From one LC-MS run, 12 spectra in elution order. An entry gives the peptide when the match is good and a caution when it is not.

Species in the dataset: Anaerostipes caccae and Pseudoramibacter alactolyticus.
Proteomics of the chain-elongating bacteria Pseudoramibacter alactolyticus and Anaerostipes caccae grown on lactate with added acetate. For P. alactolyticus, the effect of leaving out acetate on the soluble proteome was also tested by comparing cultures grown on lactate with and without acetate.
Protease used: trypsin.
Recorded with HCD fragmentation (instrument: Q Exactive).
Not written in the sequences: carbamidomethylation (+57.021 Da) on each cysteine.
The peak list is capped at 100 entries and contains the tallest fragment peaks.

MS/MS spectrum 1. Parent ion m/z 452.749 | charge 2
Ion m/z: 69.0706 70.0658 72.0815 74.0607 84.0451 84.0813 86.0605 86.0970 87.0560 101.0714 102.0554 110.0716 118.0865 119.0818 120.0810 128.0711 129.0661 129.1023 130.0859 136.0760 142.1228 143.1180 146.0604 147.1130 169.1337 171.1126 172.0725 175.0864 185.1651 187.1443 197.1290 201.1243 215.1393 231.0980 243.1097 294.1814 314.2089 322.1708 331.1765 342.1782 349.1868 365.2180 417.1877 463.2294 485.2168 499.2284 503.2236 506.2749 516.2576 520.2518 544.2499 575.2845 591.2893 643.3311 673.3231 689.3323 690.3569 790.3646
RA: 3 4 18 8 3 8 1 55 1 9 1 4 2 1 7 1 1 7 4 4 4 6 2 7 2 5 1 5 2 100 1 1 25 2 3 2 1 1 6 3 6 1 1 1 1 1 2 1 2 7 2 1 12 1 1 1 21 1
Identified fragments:
187.1443 → a2
86.0970 → imm(L/I)
215.1393 → b2
690.3569 → y6
72.0815 → imm(V)
591.2893 → y5
101.0714 → AG-CO internal
74.0607 → a1
84.0813 → imm(K-NH3)
147.1130 → y1
520.2518 → y4
129.1023 → y1-H2O
349.1868 → y2
143.1180 → VA-CO internal
331.1765 → y2-H2O
171.1126 → VA internal
130.0859 → y1-NH3
342.1782 → VAGN internal
243.1097 → AGN internal
503.2236 → y4-NH3
463.2294 → y3
129.0661 → AG internal
314.2089 → b3
197.1290 → b2-H2O
172.0725 → GN internal
87.0560 → imm(N)
Likeliest peptide: TIVAGNW(+15.99)K, very likely, 90%
Mods: oxidation on W7
Bonds covered: 6 of 7
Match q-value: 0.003
Species: Anaerostipes caccae

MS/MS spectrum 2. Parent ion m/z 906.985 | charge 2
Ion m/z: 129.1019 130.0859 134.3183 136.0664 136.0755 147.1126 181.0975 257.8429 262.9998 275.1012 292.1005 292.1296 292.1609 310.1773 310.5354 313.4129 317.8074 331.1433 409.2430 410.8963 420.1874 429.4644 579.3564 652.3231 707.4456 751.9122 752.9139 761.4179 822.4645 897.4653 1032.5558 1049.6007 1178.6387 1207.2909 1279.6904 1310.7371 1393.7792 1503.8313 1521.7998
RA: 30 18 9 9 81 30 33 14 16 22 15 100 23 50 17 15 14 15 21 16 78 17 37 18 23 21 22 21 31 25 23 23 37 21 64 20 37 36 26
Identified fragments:
292.1296 → b2
136.0755 → imm(Y)
420.1874 → b3
1279.6904 → y11
310.1773 → y2
1178.6387 → y10
579.3564 → y5
822.4645 → y7
147.1126 → y1
129.1019 → y1-H2O
897.4653 → precursor-H2O++
707.4456 → y6
1049.6007 → y9
275.1012 → b2-NH3
751.9122 → y13-H2O++
409.2430 → y3
130.0859 → y1-NH3
Likeliest peptide: YQQLTENIDKGIVYK selected as M+1, near certain, 99%
Mods: none
Bonds covered: 11 of 14
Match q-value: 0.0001
Species: Anaerostipes caccae

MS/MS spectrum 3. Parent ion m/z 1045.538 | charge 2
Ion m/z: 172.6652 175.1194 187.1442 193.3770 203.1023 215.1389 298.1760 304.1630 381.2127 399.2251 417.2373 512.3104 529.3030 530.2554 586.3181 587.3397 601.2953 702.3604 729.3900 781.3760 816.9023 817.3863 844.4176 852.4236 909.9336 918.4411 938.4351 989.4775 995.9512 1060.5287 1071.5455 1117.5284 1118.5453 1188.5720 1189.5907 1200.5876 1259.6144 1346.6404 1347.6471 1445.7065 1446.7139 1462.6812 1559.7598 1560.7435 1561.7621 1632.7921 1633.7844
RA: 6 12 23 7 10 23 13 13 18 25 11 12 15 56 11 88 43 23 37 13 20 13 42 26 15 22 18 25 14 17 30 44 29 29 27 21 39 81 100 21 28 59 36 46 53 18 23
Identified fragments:
1347.6471 → y14 13C
587.3397 → y5
1346.6404 → y14
1117.5284 → y11
1259.6144 → y13
1559.7598 → y16
1188.5720 → y12
1446.7139 → y15 13C
989.4775 → y9
399.2251 → b4-H2O
215.1389 → b2
187.1442 → a2
702.3604 → y6
918.4411 → y8
1445.7065 → y15
1060.5287 → y10
298.1760 → b3-H2O
817.3863 → y7
512.3104 → b5-H2O
417.2373 → b4
203.1023 → TT internal
Likeliest peptide: TITTLNVSAAGAATDDPTIEK selected as M+1, very likely, 95%
Mods: none
Bonds covered: 14 of 20
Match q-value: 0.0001
Species: Anaerostipes caccae

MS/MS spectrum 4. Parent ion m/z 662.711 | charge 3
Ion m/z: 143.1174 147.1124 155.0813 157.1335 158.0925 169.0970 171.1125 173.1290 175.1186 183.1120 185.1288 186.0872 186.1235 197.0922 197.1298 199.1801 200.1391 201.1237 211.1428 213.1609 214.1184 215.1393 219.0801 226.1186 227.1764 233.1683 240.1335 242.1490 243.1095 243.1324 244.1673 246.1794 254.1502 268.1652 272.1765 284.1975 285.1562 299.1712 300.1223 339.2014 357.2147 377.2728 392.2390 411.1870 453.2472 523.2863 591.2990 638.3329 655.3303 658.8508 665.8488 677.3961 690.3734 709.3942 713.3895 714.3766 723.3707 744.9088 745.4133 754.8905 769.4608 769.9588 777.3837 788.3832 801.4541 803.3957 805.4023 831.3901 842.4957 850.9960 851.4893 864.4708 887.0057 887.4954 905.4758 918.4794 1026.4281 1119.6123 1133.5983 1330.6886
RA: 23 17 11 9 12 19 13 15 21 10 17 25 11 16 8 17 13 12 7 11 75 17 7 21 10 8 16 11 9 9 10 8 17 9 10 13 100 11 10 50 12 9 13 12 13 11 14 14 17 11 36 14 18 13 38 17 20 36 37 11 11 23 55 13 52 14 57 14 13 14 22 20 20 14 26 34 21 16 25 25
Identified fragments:
285.1562 → b3
214.1184 → b2
777.3837 → y7
801.4541 → y15++
713.3895 → y7-CH4SO
745.4133 → y14++ 13C
744.9088 → y14++
905.4758 → y8
147.1124 → y1
197.0922 → b2-NH3
677.3961 → y13-CH4SO++
850.9960 → y16++
453.2472 → y8++
284.1975 → AVL internal
709.3942 → y13++
357.2147 → LATA internal
299.1712 → ALN internal
186.1235 → a2
Likeliest peptide: VNAVLATALNIKPVM(+15.99)EGTK selected as M+1, very likely, 85%
Mods: oxidation on M15
Bonds covered: 8 of 18
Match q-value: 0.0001
Species: Anaerostipes caccae

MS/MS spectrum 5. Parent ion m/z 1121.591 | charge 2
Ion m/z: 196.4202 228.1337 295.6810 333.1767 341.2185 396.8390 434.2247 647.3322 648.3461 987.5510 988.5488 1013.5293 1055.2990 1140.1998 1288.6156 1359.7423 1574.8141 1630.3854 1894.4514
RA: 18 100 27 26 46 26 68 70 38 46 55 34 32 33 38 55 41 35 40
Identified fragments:
228.1337 → b2
647.3322 → y6
434.2247 → y4
988.5488 → y9 13C
341.2185 → b3
987.5510 → y9
333.1767 → y3
Likeliest peptide: LNLYYNTTGNVLNINVTGEK selected as M+2, likely, 75%; or LNLYYN(+0.98)TTGNVLNINVTGEK selected as M+1, long shot, 10%
Either deamidation, or the instrument picked a heavier isotope.
Species: Anaerostipes caccae

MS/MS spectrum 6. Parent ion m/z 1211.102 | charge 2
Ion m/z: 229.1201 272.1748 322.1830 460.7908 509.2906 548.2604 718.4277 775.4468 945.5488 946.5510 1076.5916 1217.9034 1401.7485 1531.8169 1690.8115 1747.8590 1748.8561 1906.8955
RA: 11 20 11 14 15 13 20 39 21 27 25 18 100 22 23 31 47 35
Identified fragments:
1401.7485 → y13
1748.8561 → y16 13C
775.4468 → y7
1747.8590 → y16
946.5510 → y9 13C
1076.5916 → y10
1690.8115 → y15
945.5488 → y9
272.1748 → a2
718.4277 → y6
229.1201 → EV internal
Likeliest peptide: WIGGTSAGCEPEVMGLGPIYAVR selected as M+1, very likely, 90%
Mods: only the fixed ones
Bonds covered: 7 of 22
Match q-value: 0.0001
Species: Pseudoramibacter alactolyticus

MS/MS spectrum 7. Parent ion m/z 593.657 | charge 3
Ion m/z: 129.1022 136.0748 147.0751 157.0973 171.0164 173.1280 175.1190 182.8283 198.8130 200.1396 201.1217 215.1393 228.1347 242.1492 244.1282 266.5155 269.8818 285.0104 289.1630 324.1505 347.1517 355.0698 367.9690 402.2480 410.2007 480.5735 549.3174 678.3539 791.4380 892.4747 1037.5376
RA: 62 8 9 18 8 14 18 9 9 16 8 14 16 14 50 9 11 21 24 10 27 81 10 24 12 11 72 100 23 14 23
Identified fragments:
678.3539 → y5
549.3174 → y4
129.1022 → a2
244.1282 → VGS internal
402.2480 → y3
289.1630 → y2
791.4380 → y6
175.1190 → y1
157.0973 → b2
200.1396 → LN-CO internal
228.1347 → LN internal
173.1280 → LS-CO internal
242.1492 → QL internal
892.4747 → y7
215.1393 → TL internal
201.1217 → LS internal
Likeliest peptide: GVGSQLSIGSTLEFLNR selected as M+1, near certain, 99%
Mods: none
Bonds covered: 8 of 16
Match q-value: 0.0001
Species: Anaerostipes caccae

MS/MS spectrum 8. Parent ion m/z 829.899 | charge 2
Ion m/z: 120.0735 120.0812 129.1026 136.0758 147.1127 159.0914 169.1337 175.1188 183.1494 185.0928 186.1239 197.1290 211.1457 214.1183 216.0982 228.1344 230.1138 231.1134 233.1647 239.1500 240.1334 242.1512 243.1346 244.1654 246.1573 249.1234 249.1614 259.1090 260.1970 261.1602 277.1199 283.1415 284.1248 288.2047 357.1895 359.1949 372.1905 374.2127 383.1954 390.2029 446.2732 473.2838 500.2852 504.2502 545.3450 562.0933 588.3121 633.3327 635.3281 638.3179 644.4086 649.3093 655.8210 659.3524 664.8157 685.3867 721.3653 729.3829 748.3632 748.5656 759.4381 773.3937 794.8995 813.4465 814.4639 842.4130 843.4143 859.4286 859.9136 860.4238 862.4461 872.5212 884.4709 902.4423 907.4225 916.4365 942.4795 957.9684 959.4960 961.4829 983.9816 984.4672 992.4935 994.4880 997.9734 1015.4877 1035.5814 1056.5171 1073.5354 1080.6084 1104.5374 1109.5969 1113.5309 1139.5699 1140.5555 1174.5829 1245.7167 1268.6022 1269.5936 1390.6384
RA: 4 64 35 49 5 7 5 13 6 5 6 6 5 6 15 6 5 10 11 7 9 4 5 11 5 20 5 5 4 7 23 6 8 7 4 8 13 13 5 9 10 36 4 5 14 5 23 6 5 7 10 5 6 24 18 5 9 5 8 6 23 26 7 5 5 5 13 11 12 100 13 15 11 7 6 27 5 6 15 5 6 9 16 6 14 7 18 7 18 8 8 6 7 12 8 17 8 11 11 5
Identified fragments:
120.0812 → imm(F)
129.1026 → y1-H2O
277.1199 → b2
249.1234 → a2
992.4935 → y8
372.1905 → b3-H2O
1139.5699 → y9
1268.6022 → y10
390.2029 → b3
748.3632 → y6
633.3327 → y5
259.1090 → b2-H2O
147.1127 → y1
260.1970 → y2
Likeliest peptide: EFIEFMIDCNVLK selected as M+1, very likely, 90%
Mods: only the fixed ones
Bonds covered: 8 of 12
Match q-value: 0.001
Species: Anaerostipes caccae

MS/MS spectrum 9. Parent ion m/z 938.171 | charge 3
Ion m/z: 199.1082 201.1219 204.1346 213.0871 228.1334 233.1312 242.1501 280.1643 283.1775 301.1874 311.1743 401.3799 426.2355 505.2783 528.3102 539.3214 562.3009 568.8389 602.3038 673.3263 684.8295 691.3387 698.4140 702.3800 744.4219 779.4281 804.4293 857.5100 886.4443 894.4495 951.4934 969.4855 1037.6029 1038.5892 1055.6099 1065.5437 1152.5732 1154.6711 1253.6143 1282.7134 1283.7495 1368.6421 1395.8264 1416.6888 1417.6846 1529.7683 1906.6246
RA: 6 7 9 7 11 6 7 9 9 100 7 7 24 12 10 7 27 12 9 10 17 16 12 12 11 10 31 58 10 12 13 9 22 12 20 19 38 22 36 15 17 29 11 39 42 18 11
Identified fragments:
301.1874 → y3
857.5100 → b8
1417.6846 → y13 13C
1416.6888 → y13
1152.5732 → y11
1253.6143 → y12
804.4293 → y8
562.3009 → y6
426.2355 → TNLP internal
1037.6029 → b10-H2O
1154.6711 → b11
1055.6099 → b10
1065.5437 → y10
1529.7683 → y14
691.3387 → y7
951.4934 → y9
698.4140 → b13++
702.3800 → PTVQLY internal
505.2783 → y5
568.8389 → b11-H2O++
1038.5892 → b10-NH3
1395.8264 → b13
744.4219 → b7
228.1334 → NL internal
528.3102 → b10++
673.3263 → y7-H2O
204.1346 → y2
283.1775 → y3-H2O
969.4855 → y18-NH3++
539.3214 → PTVQL internal
201.1219 → TV internal
242.1501 → QL internal
199.1082 → PT internal
Likeliest peptide: KLTVSTNLPTVQLYTSNFLEGGFPGK selected as M+1, near certain, 99%
Mods: none
Bonds covered: 16 of 25
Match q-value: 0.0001
Species: Anaerostipes caccae

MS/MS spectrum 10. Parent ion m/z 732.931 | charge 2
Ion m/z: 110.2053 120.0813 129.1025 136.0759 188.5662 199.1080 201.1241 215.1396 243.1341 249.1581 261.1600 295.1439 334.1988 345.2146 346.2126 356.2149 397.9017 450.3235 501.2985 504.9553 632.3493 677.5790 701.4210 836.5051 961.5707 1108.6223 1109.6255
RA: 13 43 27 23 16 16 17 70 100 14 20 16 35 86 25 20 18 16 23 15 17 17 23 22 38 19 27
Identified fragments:
243.1341 → b2
345.2146 → y3
215.1396 → a2
120.0813 → imm(F)
961.5707 → y9
129.1025 → y1-H2O
1109.6255 → y10 13C
701.4210 → y7
501.2985 → y5
356.2149 → b3
261.1600 → LF internal
1108.6223 → y10
201.1241 → LS internal
632.3493 → b5-H2O
199.1080 → PT internal
295.1439 → FF internal
Likeliest peptide: LELFFLSLGVPTK selected as M+1, near certain, 99%
Mods: none
Bonds covered: 6 of 12
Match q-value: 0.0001
Species: Anaerostipes caccae

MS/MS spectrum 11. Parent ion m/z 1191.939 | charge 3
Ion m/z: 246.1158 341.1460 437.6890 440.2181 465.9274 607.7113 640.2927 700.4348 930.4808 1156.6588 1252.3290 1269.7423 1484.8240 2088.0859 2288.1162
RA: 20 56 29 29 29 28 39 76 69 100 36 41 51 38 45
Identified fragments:
1156.6588 → y10
700.4348 → y6
930.4808 → y8
341.1460 → PQD internal
1484.8240 → y13
1269.7423 → y11
640.2927 → PQDVAE internal
Likeliest peptide: GN(+0.98)DSIVGITYEELPQDVAEGNTILIDDGLIELR selected as M+1, long shot, 30%; or GNDSIVGITYEELPQDVAEGNTILIDDGLIELR selected as M+2, long shot, 20%; or GNDSIVGITYEELPQ(+0.98)DVAEGNTILIDDGLIELR selected as M+1, long shot, 5%; or GNDSIVGITYEELPQDVAEGN(+0.98)TILIDDGLIELR selected as M+1, long shot, 5%
Either deamidation, or the instrument picked a heavier isotope.

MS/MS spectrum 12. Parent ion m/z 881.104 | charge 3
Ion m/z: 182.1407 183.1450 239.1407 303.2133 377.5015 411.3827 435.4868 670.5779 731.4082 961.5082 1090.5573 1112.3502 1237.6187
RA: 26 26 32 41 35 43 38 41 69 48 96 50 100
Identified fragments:
1237.6187 → y10
1090.5573 → y9
731.4082 → y6
961.5082 → y8
303.2133 → y2
Likeliest peptide: EAKEEGFDEIAALFEMVADIEKR selected as M+1, toss-up, 60%